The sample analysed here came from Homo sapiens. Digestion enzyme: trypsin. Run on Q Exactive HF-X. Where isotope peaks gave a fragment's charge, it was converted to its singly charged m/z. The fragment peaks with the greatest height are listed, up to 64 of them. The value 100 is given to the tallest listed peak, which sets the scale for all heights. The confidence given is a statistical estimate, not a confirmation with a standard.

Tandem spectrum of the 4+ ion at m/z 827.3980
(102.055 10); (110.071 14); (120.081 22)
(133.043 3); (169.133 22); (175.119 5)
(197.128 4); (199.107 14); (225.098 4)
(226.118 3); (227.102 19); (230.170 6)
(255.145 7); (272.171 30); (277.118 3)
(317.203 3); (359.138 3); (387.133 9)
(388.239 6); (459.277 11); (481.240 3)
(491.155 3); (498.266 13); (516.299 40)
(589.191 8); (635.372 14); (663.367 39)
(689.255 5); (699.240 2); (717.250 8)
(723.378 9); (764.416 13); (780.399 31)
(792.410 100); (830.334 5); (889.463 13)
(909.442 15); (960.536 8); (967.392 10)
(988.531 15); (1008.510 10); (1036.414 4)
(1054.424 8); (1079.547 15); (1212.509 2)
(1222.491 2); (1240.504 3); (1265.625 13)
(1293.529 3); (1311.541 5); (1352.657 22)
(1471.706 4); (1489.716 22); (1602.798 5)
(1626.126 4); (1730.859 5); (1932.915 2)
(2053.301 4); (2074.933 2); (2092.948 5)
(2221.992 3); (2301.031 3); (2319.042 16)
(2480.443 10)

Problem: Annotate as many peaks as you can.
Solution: b(6) 792.410 | b(4) 516.299 | b(5) 663.367 | y(7) 780.399 | y(2) 272.171 | y(13) 1489.716 | int PV-CO 169.133 | F immonium 120.081 | y(12) 1352.657 | int EP 227.102 | y(21) 2319.042 | y(10) 1079.547 | y(8) 909.442 | b(8) 988.531 | a(5) 635.372 | H immonium 110.071 | int EP-CO 199.107 | y(11) 1265.625 | b(7) 889.463 | a(6) 764.416 | y(4) 498.266 | b(3) 459.277 | y(9) 1008.510 | E immonium 102.055 | int PEC(cam) 387.133 | y(6) 723.378 | a(8) 960.536 | int PEC(cam)SD 589.191 | y(2)-NH3 255.145 | b(2) 388.239 | tag ion 230.170 | y(14) 1602.798 | y(16) 1730.859 | y(19) 2092.948 | y(1) 175.119 | int PV 197.128 | y(13)-H2O 1471.706 | int HS 225.098 | b(1) 317.203 | y(20) 2221.992 | y(21)-H2O 2301.031 | y(4)-NH3 481.240 | int FE 277.118 | C(cam) immonium 133.043 | int PQ 226.118 | y(19)-H2O 2074.933 | y(18) 1932.915

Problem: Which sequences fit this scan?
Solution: (tmt)-SAAGFEPVPEC(cam)SDGAIHSWAVEGPQPEPR (near certain)

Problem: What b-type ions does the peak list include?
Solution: b1, b2, b3, b4, b5, b6, b7 and b8.

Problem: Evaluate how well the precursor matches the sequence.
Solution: The calculated m/z equals 827.3976; accordingly, the error equals +0.4 ppm.